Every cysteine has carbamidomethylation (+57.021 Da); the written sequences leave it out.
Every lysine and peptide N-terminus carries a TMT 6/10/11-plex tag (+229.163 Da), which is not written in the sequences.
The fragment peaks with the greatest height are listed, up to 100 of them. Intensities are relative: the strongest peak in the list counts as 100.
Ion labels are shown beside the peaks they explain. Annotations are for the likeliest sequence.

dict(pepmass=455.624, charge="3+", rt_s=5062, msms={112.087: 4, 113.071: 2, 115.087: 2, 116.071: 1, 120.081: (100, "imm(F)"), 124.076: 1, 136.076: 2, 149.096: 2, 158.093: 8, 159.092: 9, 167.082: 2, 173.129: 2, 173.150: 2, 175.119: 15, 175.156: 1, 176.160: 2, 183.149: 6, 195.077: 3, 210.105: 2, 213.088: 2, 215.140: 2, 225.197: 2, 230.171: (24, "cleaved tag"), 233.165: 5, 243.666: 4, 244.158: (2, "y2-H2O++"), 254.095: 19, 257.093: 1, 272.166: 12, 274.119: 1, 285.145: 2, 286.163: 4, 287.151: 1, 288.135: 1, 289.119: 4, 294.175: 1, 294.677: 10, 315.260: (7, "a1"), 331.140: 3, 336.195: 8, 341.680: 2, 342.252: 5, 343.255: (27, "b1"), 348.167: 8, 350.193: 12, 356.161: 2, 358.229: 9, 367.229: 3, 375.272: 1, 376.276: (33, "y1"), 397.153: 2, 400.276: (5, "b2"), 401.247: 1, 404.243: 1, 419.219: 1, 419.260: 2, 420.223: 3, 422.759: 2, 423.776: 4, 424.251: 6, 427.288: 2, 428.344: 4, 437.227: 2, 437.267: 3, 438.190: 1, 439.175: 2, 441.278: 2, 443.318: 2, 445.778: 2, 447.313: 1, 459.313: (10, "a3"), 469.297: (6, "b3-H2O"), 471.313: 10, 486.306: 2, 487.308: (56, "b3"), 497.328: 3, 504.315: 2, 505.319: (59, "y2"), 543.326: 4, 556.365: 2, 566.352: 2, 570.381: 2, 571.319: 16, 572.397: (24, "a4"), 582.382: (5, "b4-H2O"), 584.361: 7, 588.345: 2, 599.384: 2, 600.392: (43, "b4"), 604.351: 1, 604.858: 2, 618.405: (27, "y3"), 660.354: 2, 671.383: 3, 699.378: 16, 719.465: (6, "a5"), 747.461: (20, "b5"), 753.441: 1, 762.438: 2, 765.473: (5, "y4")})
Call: LGSIFLEK, probability 99%
Mods: only the fixed ones
Share of listed intensity explained: 59%
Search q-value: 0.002
Protein match: TPR repeat (Synpcc7942_1274, Q31NR5)
Location: 57-64
Protein's organism: Synechococcus elongatus
Residues whose order the peaks leave open: none

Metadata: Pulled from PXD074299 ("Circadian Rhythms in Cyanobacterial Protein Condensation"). The sample was sourced from Synechococcus elongatus PCC 7942 = FACHB-805. Experimental condition: strain: PCC 7942; time: dusk; extract: soluble supernatant fraction. Protease for the digest: trypsin. Acquisition details: instrument Orbitrap Fusion Lumos, fragmentation HCD.